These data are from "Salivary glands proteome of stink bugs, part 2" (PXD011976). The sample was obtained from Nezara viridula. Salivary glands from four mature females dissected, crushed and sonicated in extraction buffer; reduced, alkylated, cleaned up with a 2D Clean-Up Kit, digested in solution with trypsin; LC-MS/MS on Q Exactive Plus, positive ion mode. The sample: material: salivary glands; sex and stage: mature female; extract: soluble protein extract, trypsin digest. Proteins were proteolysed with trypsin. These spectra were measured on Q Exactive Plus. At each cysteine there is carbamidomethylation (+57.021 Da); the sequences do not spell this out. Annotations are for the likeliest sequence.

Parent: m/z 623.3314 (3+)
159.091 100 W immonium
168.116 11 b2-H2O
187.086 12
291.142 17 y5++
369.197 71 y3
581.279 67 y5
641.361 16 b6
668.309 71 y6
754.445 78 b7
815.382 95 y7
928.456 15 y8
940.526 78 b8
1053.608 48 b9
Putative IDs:
1. KGLDNLLWIFSPDHGR [0.90]
Modified residues: none
Molecular formula: C86H130N24O23
Calculated mass: 1866.9741 Da
Matched intensity: 98%
Backbone bonds with an ion: 7 of 15
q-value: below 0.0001
Protein: GH26 domain-containing protein (NEZAVI_LOCUS689, A0A9P0GZI8)
Residues: 238-253
Species: Nezara viridula
Precursor neutral mass: 1866.972 Da
Order taken from the database: K1-L6, P12-D13, H14-R16